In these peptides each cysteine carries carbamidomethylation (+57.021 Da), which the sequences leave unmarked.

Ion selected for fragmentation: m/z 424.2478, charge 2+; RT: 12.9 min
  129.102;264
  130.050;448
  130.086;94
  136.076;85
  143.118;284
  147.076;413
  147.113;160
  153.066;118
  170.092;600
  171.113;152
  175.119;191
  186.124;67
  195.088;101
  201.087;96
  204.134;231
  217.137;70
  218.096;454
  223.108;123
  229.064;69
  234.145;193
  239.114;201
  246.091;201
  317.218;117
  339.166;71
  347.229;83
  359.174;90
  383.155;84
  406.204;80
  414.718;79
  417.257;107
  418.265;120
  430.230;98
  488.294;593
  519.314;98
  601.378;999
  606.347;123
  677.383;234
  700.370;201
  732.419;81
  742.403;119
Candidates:
  AVASVTATK, probability 90%
Modified residues: none; Chemical formula: C36H66N10O13; Matched intensity: 18%; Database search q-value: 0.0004; Protein: Adenylate kinase (ADK1, A0A0F7SFP0); Location: 33-41; Protein's organism: Phaffia rhodozyma; Measured neutral mass: 846.481 Da; Order taken from the database: A1-V2, V5-T8
Assigned peaks:
  129.102;264 <y1-H2O>
  130.050;448 <n/a>
  130.086;94 <y1-NH3>
  136.076;85 <n/a>
  143.118;284 <a2>
  147.076;413 <n/a>
  147.113;160 <y1>
  153.066;118 <n/a>
  170.092;600 <n/a>
  171.113;152 <b2>
  175.119;191 <n/a>
  186.124;67 <n/a>
  195.088;101 <n/a>
  201.087;96 <n/a>
  204.134;231 <n/a>
  217.137;70 <n/a>
  218.096;454 <n/a>
  223.108;123 <n/a>
  229.064;69 <n/a>
  234.145;193 <n/a>
  239.114;201 <n/a>
  246.091;201 <n/a>
  317.218;117 <n/a>
  339.166;71 <n/a>
  347.229;83 <n/a>
  359.174;90 <n/a>
  383.155;84 <n/a>
  406.204;80 <n/a>
  414.718;79 <n/a>
  417.257;107 <n/a>
  418.265;120 <n/a>
  430.230;98 <n/a>
  488.294;593 <n/a>
  519.314;98 <y5>
  601.378;999 <n/a>
  606.347;123 <y6>
  677.383;234 <y7>
  700.370;201 <n/a>
  732.419;81 <n/a>
  742.403;119 <n/a>

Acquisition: Sample origin: Phaffia rhodozyma. Protease used: trypsin. MS instrument: Q Exactive HF-X | fragmentation: HCD.